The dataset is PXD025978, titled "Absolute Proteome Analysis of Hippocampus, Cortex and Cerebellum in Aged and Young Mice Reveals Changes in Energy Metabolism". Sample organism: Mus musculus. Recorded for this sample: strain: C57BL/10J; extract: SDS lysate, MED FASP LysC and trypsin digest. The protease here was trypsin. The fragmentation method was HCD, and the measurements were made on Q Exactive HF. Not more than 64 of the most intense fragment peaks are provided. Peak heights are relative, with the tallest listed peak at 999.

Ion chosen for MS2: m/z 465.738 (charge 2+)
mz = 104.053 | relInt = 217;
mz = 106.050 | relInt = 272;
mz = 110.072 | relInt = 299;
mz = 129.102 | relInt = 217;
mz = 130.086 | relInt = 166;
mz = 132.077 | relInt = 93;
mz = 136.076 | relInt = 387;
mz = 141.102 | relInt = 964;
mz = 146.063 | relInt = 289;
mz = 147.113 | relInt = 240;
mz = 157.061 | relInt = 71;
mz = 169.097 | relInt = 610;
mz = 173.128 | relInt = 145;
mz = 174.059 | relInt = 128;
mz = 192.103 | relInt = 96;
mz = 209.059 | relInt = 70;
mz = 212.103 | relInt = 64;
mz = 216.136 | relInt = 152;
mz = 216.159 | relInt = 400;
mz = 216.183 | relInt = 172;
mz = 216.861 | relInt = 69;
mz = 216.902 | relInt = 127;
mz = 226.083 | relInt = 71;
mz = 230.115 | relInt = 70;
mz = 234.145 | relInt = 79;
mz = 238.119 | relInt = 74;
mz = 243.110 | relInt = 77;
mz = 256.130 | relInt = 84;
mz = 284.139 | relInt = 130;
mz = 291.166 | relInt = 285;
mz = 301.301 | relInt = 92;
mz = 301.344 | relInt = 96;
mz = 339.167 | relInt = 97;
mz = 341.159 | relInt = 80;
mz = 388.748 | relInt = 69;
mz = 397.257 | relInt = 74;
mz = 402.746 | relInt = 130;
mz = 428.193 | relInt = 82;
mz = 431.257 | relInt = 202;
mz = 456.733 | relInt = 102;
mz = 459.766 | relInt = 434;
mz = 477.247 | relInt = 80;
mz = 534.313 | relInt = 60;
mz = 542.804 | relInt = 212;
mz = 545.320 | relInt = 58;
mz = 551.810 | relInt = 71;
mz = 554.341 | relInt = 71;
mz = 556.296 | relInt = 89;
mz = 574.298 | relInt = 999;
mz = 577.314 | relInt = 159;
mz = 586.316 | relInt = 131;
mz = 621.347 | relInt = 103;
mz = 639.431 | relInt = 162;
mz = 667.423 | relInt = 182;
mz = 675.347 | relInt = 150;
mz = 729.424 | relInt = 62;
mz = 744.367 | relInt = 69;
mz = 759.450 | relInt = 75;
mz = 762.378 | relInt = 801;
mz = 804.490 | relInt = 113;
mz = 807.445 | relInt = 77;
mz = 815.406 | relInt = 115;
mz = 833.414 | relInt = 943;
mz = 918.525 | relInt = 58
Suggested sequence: PASTPWGSK [high, 99%]
PTMs: none; Elemental formula: C42H63N11O13; Bonds covered: 8 of 8; Protein: Actin-related protein 2/3 complex subunit 1A (Arpc1a, Q9R0Q6); Position in protein: 180-188; Species: Mus musculus; Order not shown by the fragments: none
Interpreted peaks:
  574.30 y5
  141.10 a2
  833.41 y8
  762.38 y7
  169.10 b2
  291.17 y3
  147.11 y1
  129.10 y1-H2O
  130.09 y1-NH3
  216.14 y2-H2O
  675.35 y6
  284.14 internal PW
  815.41 y8-H2O
  456.73 precursor-H2O++
  339.17 b4-H2O
  256.13 b3
  428.19 internal PWGS
  341.16 internal PWG
  477.25 y4
  234.15 y2
  238.12 b3-H2O
  744.37 y7-H2O